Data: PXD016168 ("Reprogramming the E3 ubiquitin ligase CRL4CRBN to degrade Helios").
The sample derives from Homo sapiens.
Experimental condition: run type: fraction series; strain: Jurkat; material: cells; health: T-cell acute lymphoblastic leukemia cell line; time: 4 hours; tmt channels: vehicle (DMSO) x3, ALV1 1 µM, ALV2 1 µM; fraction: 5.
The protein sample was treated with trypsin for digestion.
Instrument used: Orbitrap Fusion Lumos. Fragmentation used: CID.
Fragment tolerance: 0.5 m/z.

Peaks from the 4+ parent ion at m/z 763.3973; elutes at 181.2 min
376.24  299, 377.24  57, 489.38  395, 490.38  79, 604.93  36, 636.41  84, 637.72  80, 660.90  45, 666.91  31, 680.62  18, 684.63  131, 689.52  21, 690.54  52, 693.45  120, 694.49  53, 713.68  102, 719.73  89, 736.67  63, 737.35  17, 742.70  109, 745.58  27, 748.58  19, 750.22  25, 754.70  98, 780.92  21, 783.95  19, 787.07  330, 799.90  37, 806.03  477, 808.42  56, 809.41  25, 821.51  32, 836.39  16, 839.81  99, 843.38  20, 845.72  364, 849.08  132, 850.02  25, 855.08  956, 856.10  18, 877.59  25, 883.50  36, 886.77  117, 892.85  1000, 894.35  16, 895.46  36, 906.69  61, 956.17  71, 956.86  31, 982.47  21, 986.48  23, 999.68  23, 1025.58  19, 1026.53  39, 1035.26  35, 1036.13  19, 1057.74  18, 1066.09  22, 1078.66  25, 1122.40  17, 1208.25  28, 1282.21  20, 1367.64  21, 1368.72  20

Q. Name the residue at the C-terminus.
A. Lysine [K].

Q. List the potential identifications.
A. (+229.16)-DMFSFEIPEHHVIVSASSDGFIK(+229.16) (confident)

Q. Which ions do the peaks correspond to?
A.
m/z 376.24: y1
m/z 377.24: y1 isotope
m/z 489.38: y2
m/z 490.38: y2 isotope
m/z 636.41: y3
m/z 684.63: b16-H2O 3+
m/z 693.45: y4
m/z 694.49: y4 isotope
m/z 713.68: b17-H2O 3+
m/z 719.73: b17 3+
m/z 787.07: b19 3+
m/z 806.03: b20 3+
m/z 808.42: y5
m/z 809.41: y5 isotope
m/z 855.08: b21 3+ or y14-NH3 2+
m/z 892.85: b22 3+
m/z 895.46: y6
m/z 956.17: b14 2+
m/z 982.47: y7
m/z 986.48: b6
m/z 999.68: b15 2+
m/z 1078.66: b17 2+
m/z 1208.25: b20 2+

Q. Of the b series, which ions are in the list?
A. b6, b14, b15, b17, b19, b20 and b22.

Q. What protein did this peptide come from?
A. p21-activated protein kinase-interacting protein 1 (PAK1IP1, Q9NWT1), residues 250 to 272.

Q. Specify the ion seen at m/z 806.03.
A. The ion observed at m/z 806.03 is b20 3+. It represents the first 20 residues (DMFSFEIPEHHVIVSASSDG), charge 3+.

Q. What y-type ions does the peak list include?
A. y1, y2, y3, y4, y5, y6 and y7.